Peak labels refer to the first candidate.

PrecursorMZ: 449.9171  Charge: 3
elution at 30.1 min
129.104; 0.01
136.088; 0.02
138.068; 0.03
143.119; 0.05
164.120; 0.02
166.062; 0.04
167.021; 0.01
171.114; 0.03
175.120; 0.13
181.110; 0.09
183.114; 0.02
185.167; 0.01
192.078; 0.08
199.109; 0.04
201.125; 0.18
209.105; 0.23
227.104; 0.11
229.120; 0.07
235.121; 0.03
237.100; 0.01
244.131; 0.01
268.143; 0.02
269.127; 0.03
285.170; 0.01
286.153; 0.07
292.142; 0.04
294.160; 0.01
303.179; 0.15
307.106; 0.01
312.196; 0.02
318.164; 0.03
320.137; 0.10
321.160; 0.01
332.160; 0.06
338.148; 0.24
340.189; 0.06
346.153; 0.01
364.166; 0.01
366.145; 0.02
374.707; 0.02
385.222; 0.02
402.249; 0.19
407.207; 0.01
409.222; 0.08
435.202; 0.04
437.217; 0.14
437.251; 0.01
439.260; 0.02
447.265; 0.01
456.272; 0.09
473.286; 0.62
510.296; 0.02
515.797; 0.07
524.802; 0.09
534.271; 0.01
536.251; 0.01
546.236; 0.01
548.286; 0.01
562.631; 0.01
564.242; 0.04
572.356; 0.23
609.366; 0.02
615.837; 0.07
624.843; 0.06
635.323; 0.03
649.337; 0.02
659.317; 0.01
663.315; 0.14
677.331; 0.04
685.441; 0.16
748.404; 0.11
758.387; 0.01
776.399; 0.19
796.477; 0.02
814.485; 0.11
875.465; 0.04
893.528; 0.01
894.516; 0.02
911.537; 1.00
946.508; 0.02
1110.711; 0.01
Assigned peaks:
int. VA-CO: 143.119
int. VA: 171.114
y1: 175.120
int. AH-CO: 181.110
int. PE-CO: 199.109
a2: 201.125
int. AH: 209.105
int. PE: 227.104
b2: 229.120
int. HP: 235.121
y2-H2O: 285.170
y2-NH3: 286.153
y2: 303.179
int. EAH-H2O: 320.137
b6^2: 332.160
int. EAH: 338.148
int. PEL: 340.189
int. HPE-H2O: 346.153
int. HPE: 364.166
y3-NH3: 385.222
y3: 402.249
a4: 409.222
int. EAHP: 435.202
b4: 437.217
int. PELV: 439.260
y8-H2O^2: 447.265
y8^2: 456.272
y4: 473.286
int. PELVA: 510.296
y9-H2O^2: 515.797
y9^2: 524.802
b5: 534.271
y5: 572.356
int. PELVAV: 609.366
y11-H2O^2: 615.837
y11^2: 624.843
a6: 635.323
b6: 663.315
y6: 685.441
a7: 748.404
b7-H2O: 758.387
b7: 776.399
y7-H2O: 796.477
y7: 814.485
b8: 875.465
y8-H2O: 893.528
y8-NH3: 894.516
y8: 911.537
b9: 946.508
Candidate sequences: {"VEAHPELVAVQR": "firm"}
Modified residues: none
Mass error: -0.9 ppm
Explained intensity: 89%
Backbone bonds with an ion: 11 of 11
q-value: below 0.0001
Measured neutral mass: 1346.729 Da
Order taken from the database: none

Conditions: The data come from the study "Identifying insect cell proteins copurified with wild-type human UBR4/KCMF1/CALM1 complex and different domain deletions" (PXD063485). Derived from Trichoplusia ni. Experimental condition: strain: High Five cells; material: purified recombinant human UBR4/KCMF1/CALM1 complex with copurified insect proteins; extract: HisTrap affinity and size-exclusion purification. The digesting enzyme was trypsin. Instrument: Orbitrap Exploris 480, HCD.